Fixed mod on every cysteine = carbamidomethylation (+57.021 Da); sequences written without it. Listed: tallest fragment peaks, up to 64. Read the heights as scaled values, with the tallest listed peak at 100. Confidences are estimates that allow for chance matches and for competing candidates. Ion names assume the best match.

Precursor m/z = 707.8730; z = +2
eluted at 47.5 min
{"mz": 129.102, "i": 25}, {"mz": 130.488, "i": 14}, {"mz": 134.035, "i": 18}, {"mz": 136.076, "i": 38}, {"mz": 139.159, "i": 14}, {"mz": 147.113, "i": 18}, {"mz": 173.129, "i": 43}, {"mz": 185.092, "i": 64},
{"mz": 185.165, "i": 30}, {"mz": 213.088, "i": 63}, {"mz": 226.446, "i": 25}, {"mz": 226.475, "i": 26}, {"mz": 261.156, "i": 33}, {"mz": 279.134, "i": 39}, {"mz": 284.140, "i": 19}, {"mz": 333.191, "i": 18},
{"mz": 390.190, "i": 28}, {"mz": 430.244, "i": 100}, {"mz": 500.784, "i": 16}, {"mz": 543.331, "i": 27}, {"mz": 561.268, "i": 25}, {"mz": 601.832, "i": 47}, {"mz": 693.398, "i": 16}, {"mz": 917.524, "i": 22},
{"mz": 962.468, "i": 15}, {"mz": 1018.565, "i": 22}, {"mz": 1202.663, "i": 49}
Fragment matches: 147.113 y1 +K, 333.191 y2 +W, 430.244 y3 +P, 543.331 y4 +L, 917.524 y7 +FQV, 1018.565 y8 +T, 1202.663 y10 +PS, 601.832 y10(2+), 213.088 b2 +PD, 129.102 y1-18, 500.784 y8-18(2+), 185.092 a2, 284.140 int PW, 561.268 int PSTFQ
Call: PDPSTFQVLPWK [0.99]
Monoisotopic mass: 1413.7293 Da; Precursor error: +1.6 ppm; Intensity explained: 60%; Bond coverage: 7 of 11

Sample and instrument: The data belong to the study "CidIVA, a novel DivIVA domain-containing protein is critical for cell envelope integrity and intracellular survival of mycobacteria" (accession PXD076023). The sample: organism: Mycobacterium smegmatis; material: cell lysate immunoprecipitate; treatment: anti-FLAG pull-down; time: 12 h growth. enzyme=trypsin. Fragmentation by HCD; spectra measured on orbitrap.